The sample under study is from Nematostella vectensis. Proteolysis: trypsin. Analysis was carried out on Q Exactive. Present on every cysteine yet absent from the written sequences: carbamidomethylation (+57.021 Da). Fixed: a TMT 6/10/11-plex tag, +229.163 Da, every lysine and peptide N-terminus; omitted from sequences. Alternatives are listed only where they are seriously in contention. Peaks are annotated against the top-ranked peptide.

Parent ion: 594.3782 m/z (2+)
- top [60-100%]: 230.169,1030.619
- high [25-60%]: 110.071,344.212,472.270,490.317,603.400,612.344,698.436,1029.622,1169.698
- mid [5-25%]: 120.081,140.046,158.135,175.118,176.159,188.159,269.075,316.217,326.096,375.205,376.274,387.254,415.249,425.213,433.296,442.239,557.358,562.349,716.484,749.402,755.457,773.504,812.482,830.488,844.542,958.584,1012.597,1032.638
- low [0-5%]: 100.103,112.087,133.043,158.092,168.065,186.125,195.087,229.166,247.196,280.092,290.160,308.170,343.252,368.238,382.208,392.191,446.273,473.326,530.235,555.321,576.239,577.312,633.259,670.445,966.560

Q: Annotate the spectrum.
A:
* 376.274 = y(1)
* 433.296 = y(2)
* 490.317 = y(3)
* 603.400 = y(4)
* 716.484 = y(5)
* 773.504 = y(6)
* 387.254 = y(6)^2
* 844.542 = y(7)
* 344.212 = b(1)
* 415.249 = b(2)
* 472.270 = b(3)
* 698.436 = b(5)
* 755.457 = b(6)
* 812.482 = b(7)
* 316.217 = a(1)
* 670.445 = a(5)
* 230.169 = whole tag

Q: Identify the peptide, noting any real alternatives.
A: NAGIIGGK (confidence 99%)